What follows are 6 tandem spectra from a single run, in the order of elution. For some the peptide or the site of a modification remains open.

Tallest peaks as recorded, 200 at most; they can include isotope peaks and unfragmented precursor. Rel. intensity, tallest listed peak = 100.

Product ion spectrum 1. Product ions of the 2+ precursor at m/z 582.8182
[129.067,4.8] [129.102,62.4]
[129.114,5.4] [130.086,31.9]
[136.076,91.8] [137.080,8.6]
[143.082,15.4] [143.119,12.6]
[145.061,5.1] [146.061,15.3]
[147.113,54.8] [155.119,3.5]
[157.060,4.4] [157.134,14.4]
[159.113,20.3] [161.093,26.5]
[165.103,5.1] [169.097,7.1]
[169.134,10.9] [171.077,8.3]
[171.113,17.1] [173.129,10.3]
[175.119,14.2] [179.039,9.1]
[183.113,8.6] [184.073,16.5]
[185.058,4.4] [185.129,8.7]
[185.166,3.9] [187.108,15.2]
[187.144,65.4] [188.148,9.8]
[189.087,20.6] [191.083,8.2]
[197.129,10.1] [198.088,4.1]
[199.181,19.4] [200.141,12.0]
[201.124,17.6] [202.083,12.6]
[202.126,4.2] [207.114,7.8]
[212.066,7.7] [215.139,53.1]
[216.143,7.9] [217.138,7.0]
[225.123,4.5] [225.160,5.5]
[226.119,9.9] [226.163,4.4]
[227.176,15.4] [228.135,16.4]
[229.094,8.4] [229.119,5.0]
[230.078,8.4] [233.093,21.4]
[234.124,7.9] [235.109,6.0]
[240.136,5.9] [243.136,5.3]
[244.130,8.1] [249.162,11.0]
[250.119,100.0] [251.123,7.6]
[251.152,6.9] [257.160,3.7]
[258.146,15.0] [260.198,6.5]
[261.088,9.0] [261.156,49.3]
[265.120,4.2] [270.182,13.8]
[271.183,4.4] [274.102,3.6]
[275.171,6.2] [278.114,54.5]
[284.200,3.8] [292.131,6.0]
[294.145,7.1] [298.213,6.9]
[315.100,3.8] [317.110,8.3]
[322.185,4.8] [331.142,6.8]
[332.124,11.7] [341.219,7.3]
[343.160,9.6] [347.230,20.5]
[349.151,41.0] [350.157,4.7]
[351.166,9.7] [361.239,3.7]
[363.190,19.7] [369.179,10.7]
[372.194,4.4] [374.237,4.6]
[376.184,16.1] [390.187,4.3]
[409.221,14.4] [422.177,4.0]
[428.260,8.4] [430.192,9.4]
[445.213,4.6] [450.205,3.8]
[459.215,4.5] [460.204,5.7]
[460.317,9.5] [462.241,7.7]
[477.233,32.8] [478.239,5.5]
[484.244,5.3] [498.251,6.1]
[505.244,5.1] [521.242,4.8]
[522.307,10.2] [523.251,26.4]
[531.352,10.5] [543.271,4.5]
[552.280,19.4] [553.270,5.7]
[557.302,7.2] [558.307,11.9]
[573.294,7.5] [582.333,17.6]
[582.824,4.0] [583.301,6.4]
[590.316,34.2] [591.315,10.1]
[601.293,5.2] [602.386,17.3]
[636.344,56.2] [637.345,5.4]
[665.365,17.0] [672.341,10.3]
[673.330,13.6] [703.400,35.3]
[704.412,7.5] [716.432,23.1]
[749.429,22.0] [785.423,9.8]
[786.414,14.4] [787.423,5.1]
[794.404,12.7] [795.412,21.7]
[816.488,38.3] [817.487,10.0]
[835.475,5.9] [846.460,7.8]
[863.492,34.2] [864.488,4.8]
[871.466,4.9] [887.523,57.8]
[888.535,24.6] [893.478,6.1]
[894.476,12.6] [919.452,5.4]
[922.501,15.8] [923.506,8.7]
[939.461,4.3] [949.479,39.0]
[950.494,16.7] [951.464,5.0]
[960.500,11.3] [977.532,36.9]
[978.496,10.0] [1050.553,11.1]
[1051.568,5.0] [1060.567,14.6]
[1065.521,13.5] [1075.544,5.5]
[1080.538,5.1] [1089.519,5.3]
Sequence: NYALIINSEK
How sure: high
Other candidates: none in contention
Fragment assignments: y1-H2O = 129.102 | y1-NH3 = 130.086 | imm. Y = 136.076 | imm. Y+i = 137.080 | y1 = 147.113 | a2 = 250.119 | a2+i = 251.123 | y2-H2O = 258.146 | b2-NH3 = 261.088 | b2 = 278.114 | internal-ALI = 298.213 | b3-H2O = 331.142 | b3-NH3 = 332.124 | internal-IIN = 341.219 | b3 = 349.151 | b3+i = 350.157 | y3 = 363.190 | b4-NH3 = 445.213 | y4-H2O = 459.215 | y4-NH3 = 460.204 | b4 = 462.241 | y4 = 477.233 | y4+i = 478.239 | b5-H2O = 557.302 | y5-NH3 = 573.294 | y5 = 590.316 | y5+i = 591.315 | y6 = 703.400 | b7-NH3 = 785.423 | y7 = 816.488 | y7+i = 817.487 | b8-H2O = 871.466 | y8 = 887.523

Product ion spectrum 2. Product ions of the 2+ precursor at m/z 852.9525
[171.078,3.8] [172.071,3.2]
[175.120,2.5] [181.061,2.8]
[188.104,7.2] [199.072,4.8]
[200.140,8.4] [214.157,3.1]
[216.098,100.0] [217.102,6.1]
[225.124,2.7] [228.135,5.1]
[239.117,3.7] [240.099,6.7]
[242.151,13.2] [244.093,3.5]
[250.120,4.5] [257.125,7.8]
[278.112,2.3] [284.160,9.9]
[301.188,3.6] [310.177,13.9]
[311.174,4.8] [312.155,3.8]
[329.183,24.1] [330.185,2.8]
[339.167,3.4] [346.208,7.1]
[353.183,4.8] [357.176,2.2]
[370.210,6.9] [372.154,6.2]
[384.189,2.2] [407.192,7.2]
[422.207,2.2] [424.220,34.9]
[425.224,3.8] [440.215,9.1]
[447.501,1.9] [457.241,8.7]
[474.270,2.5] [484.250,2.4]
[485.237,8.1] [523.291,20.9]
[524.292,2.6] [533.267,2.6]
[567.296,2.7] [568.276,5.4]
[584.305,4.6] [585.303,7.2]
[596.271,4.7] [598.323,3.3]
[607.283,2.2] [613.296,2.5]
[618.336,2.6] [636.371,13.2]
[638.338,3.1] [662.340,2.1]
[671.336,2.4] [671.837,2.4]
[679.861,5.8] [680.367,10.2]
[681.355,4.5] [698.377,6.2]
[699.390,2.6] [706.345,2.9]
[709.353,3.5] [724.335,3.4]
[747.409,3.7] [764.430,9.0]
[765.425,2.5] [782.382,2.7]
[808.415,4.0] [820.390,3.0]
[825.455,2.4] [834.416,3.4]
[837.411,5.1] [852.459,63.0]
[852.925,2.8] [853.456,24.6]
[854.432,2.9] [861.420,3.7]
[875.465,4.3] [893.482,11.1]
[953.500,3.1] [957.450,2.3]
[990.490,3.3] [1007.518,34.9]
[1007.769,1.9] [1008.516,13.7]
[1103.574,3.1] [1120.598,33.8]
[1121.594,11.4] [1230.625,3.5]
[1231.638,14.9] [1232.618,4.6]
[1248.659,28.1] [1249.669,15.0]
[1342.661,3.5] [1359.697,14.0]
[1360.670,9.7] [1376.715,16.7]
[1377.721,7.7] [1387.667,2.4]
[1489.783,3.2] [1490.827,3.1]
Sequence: TNIQQLNEQLVNYK
How sure: high
Other candidates: none in contention
Fragment assignments: a2 = 188.104 | b2-NH3 = 199.072 | internal-NI-CO = 200.140 | internal-IQ-CO = 214.157 | b2 = 216.098 | b2+i = 217.102 | internal-NI = 228.135 | internal-IQ = 242.151 | internal-NE = 244.093 | internal-NY-CO = 250.120 | internal-QQ = 257.125 | internal-NY = 278.112 | a3 = 301.188 | y2 = 310.177 | b3-H2O = 311.174 | b3-NH3 = 312.155 | b3 = 329.183 | b3+i = 330.185 | internal-LNE-H2O = 339.167 | internal-LNE = 357.176 | internal-IQQ = 370.210 | internal-NEQ = 372.154 | y3-NH3 = 407.192 | y3 = 424.220 | y3+i = 425.224 | b4-NH3 = 440.215 | b4 = 457.241 | internal-NIQQ = 484.250 | internal-QLNE = 485.237 | y4 = 523.291 | y4+i = 524.292 | b5-H2O = 567.296 | b5-NH3 = 568.276 | b5 = 585.303 | y5 = 636.371 | y11-H2O^2 = 679.861 | b6-H2O = 680.367 | b6-NH3 = 681.355 | b6 = 698.377 | y6-NH3 = 747.409 | y6 = 764.430 | y7-H2O = 875.465 | y7 = 893.482 | y8-NH3 = 990.490 | y8 = 1007.518 | y8+i = 1008.516 | y9-NH3 = 1103.574 | y9 = 1120.598 | y9+i = 1121.594 | y10-NH3 = 1231.638 | y10 = 1248.659 | y10+i = 1249.669 | y11-NH3 = 1359.697 | y11 = 1376.715 | y11+i = 1377.721 | y12 = 1489.783

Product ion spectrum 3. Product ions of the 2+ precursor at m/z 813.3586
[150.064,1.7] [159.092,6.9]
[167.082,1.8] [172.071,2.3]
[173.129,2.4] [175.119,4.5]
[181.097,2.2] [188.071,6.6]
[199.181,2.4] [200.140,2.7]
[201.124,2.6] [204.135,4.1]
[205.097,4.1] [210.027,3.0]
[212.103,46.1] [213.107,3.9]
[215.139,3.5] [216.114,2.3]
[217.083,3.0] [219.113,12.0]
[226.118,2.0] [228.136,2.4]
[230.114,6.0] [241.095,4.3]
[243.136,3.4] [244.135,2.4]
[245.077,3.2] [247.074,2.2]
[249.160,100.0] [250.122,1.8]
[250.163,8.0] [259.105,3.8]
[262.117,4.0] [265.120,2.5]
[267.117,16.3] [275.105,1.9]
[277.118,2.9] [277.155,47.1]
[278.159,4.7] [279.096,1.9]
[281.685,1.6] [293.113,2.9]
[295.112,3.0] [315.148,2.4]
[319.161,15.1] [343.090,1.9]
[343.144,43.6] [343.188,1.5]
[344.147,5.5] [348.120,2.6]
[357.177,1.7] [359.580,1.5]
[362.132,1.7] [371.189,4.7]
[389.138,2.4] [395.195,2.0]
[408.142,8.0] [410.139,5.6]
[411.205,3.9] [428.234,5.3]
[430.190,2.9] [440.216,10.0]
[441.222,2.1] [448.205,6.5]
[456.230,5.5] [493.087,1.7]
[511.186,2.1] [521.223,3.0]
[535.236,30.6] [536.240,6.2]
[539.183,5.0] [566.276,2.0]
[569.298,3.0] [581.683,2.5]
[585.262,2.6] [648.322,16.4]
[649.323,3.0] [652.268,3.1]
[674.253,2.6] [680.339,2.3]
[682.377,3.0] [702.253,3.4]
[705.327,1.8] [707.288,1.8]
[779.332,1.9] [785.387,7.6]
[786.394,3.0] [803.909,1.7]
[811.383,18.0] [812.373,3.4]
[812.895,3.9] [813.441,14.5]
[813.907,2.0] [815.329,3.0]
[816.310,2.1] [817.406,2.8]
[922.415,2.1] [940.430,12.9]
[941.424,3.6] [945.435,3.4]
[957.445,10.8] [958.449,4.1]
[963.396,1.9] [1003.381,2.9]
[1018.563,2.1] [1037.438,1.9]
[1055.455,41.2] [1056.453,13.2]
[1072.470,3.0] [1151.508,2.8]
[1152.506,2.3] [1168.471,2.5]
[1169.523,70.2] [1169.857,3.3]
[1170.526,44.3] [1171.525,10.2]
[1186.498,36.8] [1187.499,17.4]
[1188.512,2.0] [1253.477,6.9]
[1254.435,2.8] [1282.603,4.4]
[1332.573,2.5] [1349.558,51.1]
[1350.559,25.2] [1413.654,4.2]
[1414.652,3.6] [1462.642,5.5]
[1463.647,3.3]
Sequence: YLYMDEYLSEGDK
How sure: high
Other candidates: none in contention
Fragment assignments: internal-LS-CO = 173.129 | internal-LS = 201.124 | internal-SE = 217.083 | internal-DE = 245.077 | internal-MD = 247.074 | a2 = 249.160 | a2+i = 250.163 | internal-EY-CO = 265.120 | internal-YM-CO = 267.117 | internal-EY-H2O = 275.105 | b2 = 277.155 | b2+i = 278.159 | internal-EY = 293.113 | internal-YM = 295.112 | y3 = 319.161 | internal-DEY = 408.142 | internal-YMD = 410.139 | y4-H2O = 430.190 | b3 = 440.216 | b3+i = 441.222 | y4 = 448.205 | internal-DEYL = 521.223 | y5 = 535.236 | y5+i = 536.240 | internal-YMDE = 539.183 | y6 = 648.322 | y6+i = 649.323 | y7 = 811.383 | b6 = 815.329 | y8-H2O = 922.415 | y8 = 940.430 | y9-H2O = 1037.438 | y9 = 1055.455 | y9+i = 1056.453 | y10 = 1186.498 | y10+i = 1187.499 | y10+2i = 1188.512 | y11 = 1349.558 | y11+i = 1350.559 | y12 = 1462.642 | y12+i = 1463.647

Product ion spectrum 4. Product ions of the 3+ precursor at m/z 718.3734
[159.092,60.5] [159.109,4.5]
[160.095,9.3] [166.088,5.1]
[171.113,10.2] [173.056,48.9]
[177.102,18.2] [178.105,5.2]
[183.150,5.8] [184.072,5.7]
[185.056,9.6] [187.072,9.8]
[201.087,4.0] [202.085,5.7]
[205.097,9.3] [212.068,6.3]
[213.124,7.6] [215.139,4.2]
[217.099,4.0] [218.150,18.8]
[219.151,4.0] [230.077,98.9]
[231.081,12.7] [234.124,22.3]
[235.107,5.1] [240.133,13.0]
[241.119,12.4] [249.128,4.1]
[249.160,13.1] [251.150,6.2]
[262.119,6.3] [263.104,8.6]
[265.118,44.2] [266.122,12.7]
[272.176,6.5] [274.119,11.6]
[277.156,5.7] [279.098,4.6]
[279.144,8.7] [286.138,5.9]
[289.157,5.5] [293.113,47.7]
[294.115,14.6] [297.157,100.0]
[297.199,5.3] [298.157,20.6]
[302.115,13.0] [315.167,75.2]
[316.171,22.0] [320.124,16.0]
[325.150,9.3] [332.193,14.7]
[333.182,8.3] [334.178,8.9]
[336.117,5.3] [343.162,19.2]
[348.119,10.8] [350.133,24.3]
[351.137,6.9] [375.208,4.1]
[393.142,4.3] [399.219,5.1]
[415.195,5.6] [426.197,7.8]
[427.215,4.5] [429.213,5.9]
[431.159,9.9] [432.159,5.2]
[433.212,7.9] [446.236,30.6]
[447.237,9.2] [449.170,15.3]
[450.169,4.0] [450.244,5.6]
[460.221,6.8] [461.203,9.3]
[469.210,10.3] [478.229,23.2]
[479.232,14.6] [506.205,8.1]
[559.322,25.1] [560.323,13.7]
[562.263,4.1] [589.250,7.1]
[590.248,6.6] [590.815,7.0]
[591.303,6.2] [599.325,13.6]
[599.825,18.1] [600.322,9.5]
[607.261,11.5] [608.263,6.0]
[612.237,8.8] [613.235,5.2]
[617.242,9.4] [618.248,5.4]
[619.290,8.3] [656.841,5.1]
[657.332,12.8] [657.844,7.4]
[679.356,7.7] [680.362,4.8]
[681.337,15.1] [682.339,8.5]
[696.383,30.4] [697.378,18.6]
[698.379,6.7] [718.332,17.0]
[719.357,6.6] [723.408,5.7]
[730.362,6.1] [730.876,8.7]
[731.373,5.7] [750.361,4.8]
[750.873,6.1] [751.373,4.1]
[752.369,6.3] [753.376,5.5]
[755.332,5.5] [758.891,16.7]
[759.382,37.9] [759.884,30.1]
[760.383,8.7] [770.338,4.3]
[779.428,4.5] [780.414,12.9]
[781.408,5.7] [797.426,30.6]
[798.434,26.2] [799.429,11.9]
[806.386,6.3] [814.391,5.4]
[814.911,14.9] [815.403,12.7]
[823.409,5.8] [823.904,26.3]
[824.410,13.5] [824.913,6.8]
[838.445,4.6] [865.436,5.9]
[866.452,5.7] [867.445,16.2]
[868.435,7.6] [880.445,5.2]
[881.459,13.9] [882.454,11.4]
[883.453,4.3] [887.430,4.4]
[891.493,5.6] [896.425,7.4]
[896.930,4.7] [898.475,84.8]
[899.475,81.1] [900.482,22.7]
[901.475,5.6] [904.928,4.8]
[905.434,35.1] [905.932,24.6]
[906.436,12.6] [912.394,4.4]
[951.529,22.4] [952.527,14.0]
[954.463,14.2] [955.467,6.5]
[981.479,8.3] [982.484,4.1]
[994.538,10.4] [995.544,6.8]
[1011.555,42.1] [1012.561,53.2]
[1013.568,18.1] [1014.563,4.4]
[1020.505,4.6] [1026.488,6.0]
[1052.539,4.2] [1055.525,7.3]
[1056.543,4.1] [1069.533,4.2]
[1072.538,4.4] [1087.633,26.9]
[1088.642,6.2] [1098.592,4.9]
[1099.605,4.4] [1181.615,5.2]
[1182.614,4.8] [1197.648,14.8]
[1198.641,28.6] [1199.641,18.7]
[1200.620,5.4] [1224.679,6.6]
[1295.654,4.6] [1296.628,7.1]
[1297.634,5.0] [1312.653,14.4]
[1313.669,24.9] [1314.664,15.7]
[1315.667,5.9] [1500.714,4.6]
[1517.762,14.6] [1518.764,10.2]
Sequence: LGIDRPAIDFTSSVC[+57.0215]NFLK
How sure: fairly high
Other candidates: none in contention
Fragment assignments: b2 = 171.113 | b4 = 399.219 | y5 = 681.337 | y5+i = 682.339 | b7 = 723.408 | y6 = 780.414 | y7 = 867.445 | b9 = 951.529 | b9+i = 952.527 | y8 = 954.463 | y8+i = 955.467 | y18^2 = 1020.505 | y9 = 1055.525 | b10 = 1098.592 | b10+i = 1099.605 | b11-H2O = 1181.615 | b11-H2O+i = 1182.614
Likely also present: GDGLYEGFDWLTTHLNNAK, 3+, precursor 717.68. Ions: b2 = 173.056 | y2 = 218.150 | b3 = 230.077 | y3 = 332.193 | b4 = 343.162 | y4 = 446.236 | y5 = 559.322 | y6 = 696.383 | y7 = 797.426 | y8 = 898.475 | y10 = 1197.648

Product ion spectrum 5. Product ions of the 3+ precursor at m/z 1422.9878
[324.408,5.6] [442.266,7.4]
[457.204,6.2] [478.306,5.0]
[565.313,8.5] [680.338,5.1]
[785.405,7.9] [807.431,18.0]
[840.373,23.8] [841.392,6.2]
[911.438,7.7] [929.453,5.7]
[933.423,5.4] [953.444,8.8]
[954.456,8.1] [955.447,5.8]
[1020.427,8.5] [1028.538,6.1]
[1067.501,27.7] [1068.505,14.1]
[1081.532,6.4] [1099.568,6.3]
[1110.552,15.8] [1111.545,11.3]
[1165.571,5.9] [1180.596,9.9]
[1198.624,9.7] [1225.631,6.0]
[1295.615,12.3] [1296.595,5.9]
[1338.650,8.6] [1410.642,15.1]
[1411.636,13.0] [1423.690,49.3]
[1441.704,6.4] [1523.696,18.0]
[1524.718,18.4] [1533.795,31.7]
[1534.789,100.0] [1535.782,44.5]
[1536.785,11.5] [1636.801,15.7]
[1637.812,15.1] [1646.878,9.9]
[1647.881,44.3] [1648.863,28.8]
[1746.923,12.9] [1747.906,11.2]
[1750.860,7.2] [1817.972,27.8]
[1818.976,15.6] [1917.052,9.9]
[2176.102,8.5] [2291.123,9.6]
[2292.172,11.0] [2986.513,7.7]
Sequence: NVNEFSNQSGSAEDYTVFNNNGEILLDDINIC[+57.0215]DYNLR
How sure: fairly high
Other candidates: none in contention
Fragment assignments: b4 = 457.204 | y4 = 565.313 | y5 = 680.338 | y6 = 840.373 | b8 = 933.423 | y7 = 953.444 | y7+i = 954.456 | b9 = 1020.427 | y8 = 1067.501 | y8+i = 1068.505 | y9 = 1180.596 | y10 = 1295.615 | y11 = 1410.642 | y11+i = 1411.636 | y12 = 1523.696 | y13 = 1636.801 | y13+i = 1637.812

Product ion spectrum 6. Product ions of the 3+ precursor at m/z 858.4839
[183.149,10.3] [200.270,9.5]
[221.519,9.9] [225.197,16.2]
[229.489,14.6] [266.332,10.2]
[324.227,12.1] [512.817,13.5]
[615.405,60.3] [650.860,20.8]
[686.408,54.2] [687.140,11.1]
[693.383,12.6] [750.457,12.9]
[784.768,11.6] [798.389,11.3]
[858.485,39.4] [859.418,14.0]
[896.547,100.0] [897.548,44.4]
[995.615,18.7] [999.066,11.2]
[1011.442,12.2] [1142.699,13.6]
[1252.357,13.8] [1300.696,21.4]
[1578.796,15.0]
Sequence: YIVKPLNLTEEMFVPIPSELLK
How sure: low
Other candidates: none in contention
Fragment assignments: b9-H2O^2 = 512.817 | b11^2 = 650.860 | y6 = 686.408 | precursor^3 = 858.485 | y8 = 896.547 | y8+i = 897.548 | y9 = 995.615

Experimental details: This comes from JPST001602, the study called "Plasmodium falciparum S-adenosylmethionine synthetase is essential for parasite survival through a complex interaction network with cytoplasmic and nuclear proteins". The sample: organism: Plasmodium falciparum; strain: NF54; extract: streptavidin pull-down of biotinylated proteins; method: nanoLC-MS/MS Orbitrap Exploris 480 DDA positive mode. Enzymatic digestion was performed using trypsin. Frag. method: HCD.